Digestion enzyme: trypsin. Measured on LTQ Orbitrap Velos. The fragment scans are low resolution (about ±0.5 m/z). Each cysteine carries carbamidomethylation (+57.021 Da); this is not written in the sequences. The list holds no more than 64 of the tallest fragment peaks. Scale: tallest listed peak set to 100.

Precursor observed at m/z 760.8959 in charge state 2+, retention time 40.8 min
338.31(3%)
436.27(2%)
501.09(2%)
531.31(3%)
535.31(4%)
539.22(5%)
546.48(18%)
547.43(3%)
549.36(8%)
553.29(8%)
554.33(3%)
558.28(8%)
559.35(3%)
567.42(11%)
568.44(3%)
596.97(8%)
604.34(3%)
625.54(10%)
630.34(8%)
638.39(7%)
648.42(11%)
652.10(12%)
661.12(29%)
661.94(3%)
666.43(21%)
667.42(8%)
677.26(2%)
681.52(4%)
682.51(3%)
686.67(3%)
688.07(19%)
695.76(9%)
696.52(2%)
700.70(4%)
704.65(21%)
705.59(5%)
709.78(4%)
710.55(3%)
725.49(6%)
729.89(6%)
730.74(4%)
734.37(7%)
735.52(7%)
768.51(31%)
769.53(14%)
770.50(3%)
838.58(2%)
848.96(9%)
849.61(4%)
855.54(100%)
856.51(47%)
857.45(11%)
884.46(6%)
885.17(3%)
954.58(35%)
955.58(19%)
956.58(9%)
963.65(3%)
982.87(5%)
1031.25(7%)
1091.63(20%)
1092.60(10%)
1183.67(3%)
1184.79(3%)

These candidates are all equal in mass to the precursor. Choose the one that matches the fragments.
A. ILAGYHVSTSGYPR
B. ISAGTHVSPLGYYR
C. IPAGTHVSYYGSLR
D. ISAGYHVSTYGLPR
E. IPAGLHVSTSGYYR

Selected: B, ISAGTHVSPLGYYR.

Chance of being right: 99%
Fragment ions:
y7 855.54
y7 iso1 856.51
y8 954.58
y6 768.51
y12^2 661.12
b7 666.43
y13^2 704.65
y9 1091.63
y8 iso1 955.58
y9^2 546.48
y6 iso1 769.53
y12-H2O^2 652.10
b7-H2O 648.42
b6 567.42
y9 iso1 1092.60
y11^2 625.54
b7 iso1 667.42
b6-H2O 549.36
y4 558.28
y10^2 596.97
b8-H2O 735.52
a7 638.39
a8 725.49
b6 iso1 568.44
y4 iso1 559.35
b12 1183.67
b10 963.65
y2 338.31